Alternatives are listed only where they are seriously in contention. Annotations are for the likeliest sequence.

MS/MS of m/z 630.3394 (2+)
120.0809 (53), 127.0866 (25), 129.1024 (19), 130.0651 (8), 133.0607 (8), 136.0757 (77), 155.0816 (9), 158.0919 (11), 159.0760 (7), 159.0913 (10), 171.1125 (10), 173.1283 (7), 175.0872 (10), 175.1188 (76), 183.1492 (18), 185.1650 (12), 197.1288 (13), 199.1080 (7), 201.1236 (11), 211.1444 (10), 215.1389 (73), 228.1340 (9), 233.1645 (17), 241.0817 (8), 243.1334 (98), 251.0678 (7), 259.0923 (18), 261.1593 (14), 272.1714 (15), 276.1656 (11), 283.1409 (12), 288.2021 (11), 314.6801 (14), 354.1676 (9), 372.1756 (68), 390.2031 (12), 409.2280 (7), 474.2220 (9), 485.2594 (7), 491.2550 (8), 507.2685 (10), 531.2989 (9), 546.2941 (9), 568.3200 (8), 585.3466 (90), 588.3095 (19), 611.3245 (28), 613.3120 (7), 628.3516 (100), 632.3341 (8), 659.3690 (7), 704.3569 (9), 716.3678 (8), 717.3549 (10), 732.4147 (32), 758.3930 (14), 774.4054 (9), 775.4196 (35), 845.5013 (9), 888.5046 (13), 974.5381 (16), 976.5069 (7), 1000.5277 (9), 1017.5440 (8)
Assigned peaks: 628.3516 [y5] | 243.1334 [b2] | 175.1188 [y1] | 215.1389 [a2] | 372.1756 [b3] | 120.0809 [immonium F] | 775.4196 [y6] | 611.3245 [y5-NH3] | 259.0923 [int. EE] | 233.1645 [int. LF-CO] | 261.1593 [int. LF] | 314.6801 [y5++] | 758.3930 [y6-NH3] | 888.5046 [y7] | 390.2031 [int. ELF] | 283.1409 [int. PAN] | 158.0919 [y1-NH3] | 1000.5277 [y8-NH3] | 531.2989 [y4] | 354.1676 [b3-H2O] | 1017.5440 [y8] | 632.3341 [b5] | 241.0817 [int. EE-H2O] | 485.2594 [b4]
Rank 1: LEELFPANK(+43.01)R - probable
Mods: carbamylation on K9; Theoretical neutral mass: 1258.6670 Da; Share of listed intensity explained: 55%; Cleavages seen: 6 of 9; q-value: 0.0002; Protein: 5MP1/2-like HEAT domain-containing protein (PTSG_09136, F2UMU2); Organism: Salpingoeca rosetta; Precursor neutral mass: 1258.664 Da; Order not fixed by the main ion series: L1-E2, A7-K9

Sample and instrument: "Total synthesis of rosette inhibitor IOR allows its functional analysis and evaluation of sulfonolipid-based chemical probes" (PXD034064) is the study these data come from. The digest was prepared with trypsin.